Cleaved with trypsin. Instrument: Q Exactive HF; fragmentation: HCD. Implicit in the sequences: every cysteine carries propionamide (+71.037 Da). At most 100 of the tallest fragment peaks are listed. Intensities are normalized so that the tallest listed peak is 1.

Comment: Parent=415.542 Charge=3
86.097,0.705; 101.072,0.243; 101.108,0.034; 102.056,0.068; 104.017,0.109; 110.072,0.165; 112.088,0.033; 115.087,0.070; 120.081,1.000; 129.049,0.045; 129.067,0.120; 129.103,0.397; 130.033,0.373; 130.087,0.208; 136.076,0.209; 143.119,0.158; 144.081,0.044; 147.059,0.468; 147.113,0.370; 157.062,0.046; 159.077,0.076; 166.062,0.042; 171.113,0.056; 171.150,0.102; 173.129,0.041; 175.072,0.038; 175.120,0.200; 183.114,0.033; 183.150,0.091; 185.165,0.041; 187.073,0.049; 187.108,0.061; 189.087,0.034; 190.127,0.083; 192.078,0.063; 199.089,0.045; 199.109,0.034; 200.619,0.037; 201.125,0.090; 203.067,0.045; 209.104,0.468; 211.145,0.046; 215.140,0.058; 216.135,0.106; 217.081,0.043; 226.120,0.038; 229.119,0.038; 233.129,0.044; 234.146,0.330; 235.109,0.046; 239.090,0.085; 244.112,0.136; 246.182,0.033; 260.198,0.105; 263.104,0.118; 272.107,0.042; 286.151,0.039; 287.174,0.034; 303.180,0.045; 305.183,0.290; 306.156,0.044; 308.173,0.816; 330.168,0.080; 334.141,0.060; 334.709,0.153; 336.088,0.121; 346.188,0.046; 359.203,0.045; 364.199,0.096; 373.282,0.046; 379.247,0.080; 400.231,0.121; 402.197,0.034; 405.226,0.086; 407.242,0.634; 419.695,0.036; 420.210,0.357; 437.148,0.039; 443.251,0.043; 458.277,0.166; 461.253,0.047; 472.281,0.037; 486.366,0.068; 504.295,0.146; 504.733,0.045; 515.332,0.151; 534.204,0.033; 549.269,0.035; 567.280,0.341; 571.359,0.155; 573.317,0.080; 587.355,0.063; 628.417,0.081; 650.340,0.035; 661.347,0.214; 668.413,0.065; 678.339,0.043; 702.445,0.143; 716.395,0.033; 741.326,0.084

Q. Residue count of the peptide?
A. It contains 11 residues.

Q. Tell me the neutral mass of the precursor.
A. 1243.604 Da, calculated as (m/z − 1.00728) × 3.

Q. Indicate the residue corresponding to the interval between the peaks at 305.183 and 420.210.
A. Here the gap is 115.027, a match for aspartate (D) with its residue mass of 115.027.

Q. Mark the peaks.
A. imm(K) at 101.11; imm(H) at 110.07; imm(F) at 120.08; y1-H2O at 129.10; y1-NH3 at 130.09; y1 at 147.11; int AS at 159.08; int DA at 187.07; b2 at 209.10; y2-H2O at 216.14; y2 at 234.15; int FD-CO at 235.11; int PC-CO at 244.11; int FD at 263.10; int PC at 272.11; y3-H2O at 287.17; y3 at 305.18; b3 at 308.17; int FDA at 334.14; a4 at 379.25; y4-H2O at 402.20; b4 at 407.24; y7++ at 419.70; y4 at 420.21; int CFD at 437.15; b5 at 504.30; int PCFD at 534.20; y5-H2O at 549.27; y5 at 567.28; b6 at 678.34; y6 at 741.33

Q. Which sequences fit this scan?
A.
1. AHVVPCFDASK, firm

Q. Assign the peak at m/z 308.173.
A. m/z 308.173 is assigned as b3, that is, the first 3 residues (AHV), charge 1+.